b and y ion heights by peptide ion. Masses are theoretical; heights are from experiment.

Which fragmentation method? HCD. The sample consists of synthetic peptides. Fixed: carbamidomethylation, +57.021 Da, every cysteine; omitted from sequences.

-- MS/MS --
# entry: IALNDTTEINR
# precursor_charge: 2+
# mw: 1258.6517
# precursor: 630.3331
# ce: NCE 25
        mz  rel. int. Annotation
================================
   175.119         63       y_1+
   185.128        893       b_2+
   289.162        204       y_2+
   298.213        279       b_3+
   402.246        175       y_3+
   412.255        125       b_4+
   424.709          4      y_7++
   481.731         87      y_8++
   527.282        140       b_5+
   531.289        196       y_4+
   538.273        935      y_9++
   573.791        166     y_10++
   628.330         43       b_6+
   632.336        416       y_5+
   729.378         10       b_7+
   733.384        453       y_6+
   848.411        565       y_7+
   858.420         36       b_8+
   962.454        999       y_8+
   971.504         23       b_9+
  1075.538        559       y_9+
  1085.547         12      b_10+
  1146.575        230      y_10+

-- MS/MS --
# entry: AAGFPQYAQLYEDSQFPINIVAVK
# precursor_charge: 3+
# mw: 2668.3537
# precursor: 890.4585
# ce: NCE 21
        mz  rel. int. Annotation
================================
   147.113         91       y_1+
   200.103         30       b_3+
   246.181         44       y_2+
   317.218         88       y_3+
   347.171        170       b_4+
   416.287         35       y_4+
   427.279        278      y_8++
   444.224         20       b_5+
   500.813        177      y_9++
   564.842         28     y_10++
   572.283         76       b_6+
   608.358         38     y_11++
   643.414         43       y_6+
   730.393         27     y_13++
   735.346        160       b_7+
   806.383        121       b_8+
   811.925         33     y_14++
   853.551        999       y_8+
   868.467         90     y_15++
   932.496         32     y_16++
   934.442        187       b_9+
  1000.619        512       y_9+
  1047.526        198      b_10+
  1049.546         49     y_18++
  1128.678         67      y_10+
  1162.102        158     y_20++
  1210.589        110      b_11+
  1215.710         41      y_11+
  1330.737         41      y_12+
  1339.632         69      b_12+
  1454.659         26      b_13+
  1541.691         32      b_14+
  1669.749         44      b_15+

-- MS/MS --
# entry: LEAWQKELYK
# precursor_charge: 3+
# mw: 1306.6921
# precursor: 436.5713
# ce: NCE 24
        mz  rel. int. Annotation
================================
   147.113         58       y_1+
   243.134        171       b_2+
   310.176         16       y_2+
   314.171         10       b_3+
   404.732         10      y_6++
   423.260         22       y_3+
   443.227         45      b_7++
   497.771         82      y_7++
   533.290        999      y_8++
   597.811        547      y_9++
   680.398         32       y_5+
   808.456         28       y_6+
   885.446         15       b_7+

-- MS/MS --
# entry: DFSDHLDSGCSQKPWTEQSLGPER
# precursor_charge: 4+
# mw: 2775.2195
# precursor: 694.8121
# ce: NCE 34
        mz  rel. int. Annotation
================================
   175.119        346       y_1+
   263.103         73       b_2+
   304.162         35       y_2+
   401.214        258       y_3+
   458.230        999      y_8++
   458.236        999       y_4+
   571.320        343       y_5+
   602.221        137       b_5+
   658.352        422       y_6+
   714.367         38     y_12++
   715.305        113       b_6+
   786.410        202       y_7+
   830.332        114       b_7+
   917.364         72       b_8+
   974.385         75       b_9+
  1088.010         32     y_19++
  1299.633         73      y_11+
  1349.506         87      b_12+
  1477.601         46      b_13+

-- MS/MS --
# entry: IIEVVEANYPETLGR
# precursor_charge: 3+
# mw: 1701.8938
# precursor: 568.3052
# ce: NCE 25
        mz  rel. int. Annotation
================================
   175.119         16       y_1+
   227.175        318       b_2+
   232.140         86       y_2+
   336.687        227      y_6++
   345.224         21       y_3+
   356.218        174       b_3+
   418.219         49      y_7++
   446.272         38       y_4+
   455.286        138       b_4+
   510.759         11      y_9++
   554.355         99       b_5+
   575.315         81       y_5+
   624.815         32     y_11++
   672.367        999       y_6+
   674.349         18     y_12++
   683.397        124       b_6+
   738.870         33     y_13++
   754.435        149       b_7+
   835.431         66       y_7+
   868.477        263       b_8+
   949.474         69       y_8+
  1020.511         54       y_9+
  1031.541         78       b_9+
  1149.553         43      y_10+

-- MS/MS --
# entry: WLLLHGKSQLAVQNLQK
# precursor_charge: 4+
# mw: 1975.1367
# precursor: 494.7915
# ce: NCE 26
        mz  rel. int. Annotation
================================
   147.113        564       y_1+
   275.171        173       y_2+
   300.171        171       b_2+
   315.682        216      y_5++
   332.202        110      b_5++
   365.216        224      y_6++
   388.255        153       y_3+
   416.580        175    b_11+++
   484.276        235    y_13+++
   502.298        487       y_4+
   532.306        116      b_9++
   559.665        368    y_15+++
   588.848        162     b_10++
   597.360        786    y_16+++
   624.367        487     b_11++
   630.357        999       y_5+
   673.901        210     b_12++
   725.910        130     y_13++
   729.425        889       y_6+
   794.952        196     b_14++
   800.462        333       y_7+
  1128.637        106      y_10+

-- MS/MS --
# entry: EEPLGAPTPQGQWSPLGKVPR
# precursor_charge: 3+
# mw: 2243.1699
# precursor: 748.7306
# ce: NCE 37
        mz  rel. int. Annotation
================================
   175.119        188       y_1+
   186.124         50      y_3++
   259.092        238       b_2+
   272.172        434       y_2+
   335.224         25      y_6++
   356.145         66       b_3+
   371.240        226       y_3+
   383.750        143      y_7++
   427.266         36      y_8++
   499.335         36       y_4+
   520.306         34      y_9++
   526.251         36       b_5+
   556.357        315       y_5+
   597.288         76       b_6+
   612.846         67     y_11++
   669.441        105       y_6+
   676.875         88     y_12++
   694.341         49       b_7+
   725.402        999     y_13++
   766.493        819       y_7+
   775.926         95     y_14++
   824.452        165     y_15++
   853.525        601       y_8+
   888.481         50     y_17++
  1039.605        431       y_9+
  1167.663         86      y_10+
  1224.685        478      y_11+
  1352.743         95      y_12+
  1449.796        328      y_13+

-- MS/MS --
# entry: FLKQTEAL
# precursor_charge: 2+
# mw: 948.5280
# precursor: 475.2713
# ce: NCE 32
        mz  rel. int. Annotation
================================
   132.102        999       y_1+
   203.139        589       y_2+
   261.160        166       b_2+
   309.684         46      b_5++
   374.205         66      b_6++
   389.255         53       b_3+
   409.724         18      b_7++
   433.229         20       y_4+
   517.313        196       b_4+
   561.288         29       y_5+
   618.361        155       b_5+
   689.383        532       y_6+
   747.404        212       b_6+
   802.467        101       y_7+
   818.441        101       b_7+

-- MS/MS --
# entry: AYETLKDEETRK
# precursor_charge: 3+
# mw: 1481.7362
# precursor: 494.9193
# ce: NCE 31
        mz  rel. int. Annotation
================================
   147.113         22       y_1+
   235.108        179       b_2+
   267.156         13      y_4++
   331.677         27      y_5++
   364.150         18       b_3+
   389.190         20      y_6++
   404.262         65       y_3+
   453.238        137      y_7++
   509.780        111      y_8++
   533.304         37       y_4+
   560.304        405      y_9++
   624.825        999     y_10++
   662.347         63       y_5+
   706.357        238     y_11++
   777.374        160       y_6+
   821.404         24       b_7+
   905.469         77       y_7+

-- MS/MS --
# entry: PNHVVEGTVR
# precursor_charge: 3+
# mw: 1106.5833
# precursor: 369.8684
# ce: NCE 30
        mz  rel. int. Annotation
================================
   175.085         39      b_3++
   175.119        279       y_1+
   188.121         19      y_3++
   212.103         33       b_2+
   216.632          2      y_4++
   224.619         96      b_4++
   274.153         42      b_5++
   274.187        124       y_2+
   338.674         16      b_6++
   349.162        999       b_3+
   367.185          3      b_7++
   375.235         93       y_3+
   432.257        757       y_4+
   448.230        471       b_4+
   448.751         26      y_8++
   505.773         20      y_9++
   547.299         60       b_5+
   561.299        879       y_5+
   660.367        257       y_6+
   676.341          3       b_6+
   733.363          4       b_7+
   759.436         74       y_7+

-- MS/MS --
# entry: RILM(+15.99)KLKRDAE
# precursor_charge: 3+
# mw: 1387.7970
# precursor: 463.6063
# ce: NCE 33
        mz  rel. int. Annotation
================================
   148.060        257       y_1+
   219.098         87       y_2+
   265.660         31      b_4++
   270.192        125       b_2+
   309.664         55      y_5++
   329.707         29      b_5++
   366.206        320      y_6++
   383.277        445       b_3+
   386.249        127      b_6++
   430.253        127      y_7++
   450.297         17      b_7++
   490.226        241       y_4+
   503.771         19      y_8++
   530.312        284       b_4+
   560.313         39      y_9++
   585.861         99      b_9++
   616.855         34     y_10++
   618.321        999       y_5+
   621.379         82     b_10++
   658.407        153       b_5+
   731.405        600       y_6+
   771.491         20       b_6+
   859.500        126       y_7+

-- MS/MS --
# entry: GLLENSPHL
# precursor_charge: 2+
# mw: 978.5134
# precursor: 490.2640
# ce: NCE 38
        mz  rel. int. Annotation
================================
   132.102         14       y_1+
   171.113        307       b_2+
   269.161        650       y_2+
   284.197         58       b_3+
   366.214        999       y_3+
   405.211          4      y_7++
   413.239          5       b_4+
   453.246        128       y_4+
   567.289        300       y_5+
   614.314          5       b_6+
   696.331        345       y_6+
   809.415        203       y_7+

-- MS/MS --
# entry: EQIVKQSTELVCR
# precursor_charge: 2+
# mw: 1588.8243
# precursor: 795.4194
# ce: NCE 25
        mz  rel. int. Annotation
================================
   175.119        131       y_1+
   258.108        526       b_2+
   335.150        195       y_2+
   371.193        582       b_3+
   434.218        116       y_3+
   470.261        316       b_4+
   547.302        117       y_4+
   560.793        176      y_9++
   610.327        323     y_10++
   666.869        496     y_11++
   676.345         52       y_5+
   726.414        187       b_6+
   730.898        298     y_12++
   777.392        273       y_6+
   813.446         53       b_7+
   864.424        634       y_7+
   992.483        999       y_8+
  1120.578        766       y_9+
  1219.646        391      y_10+
  1332.730         59      y_11+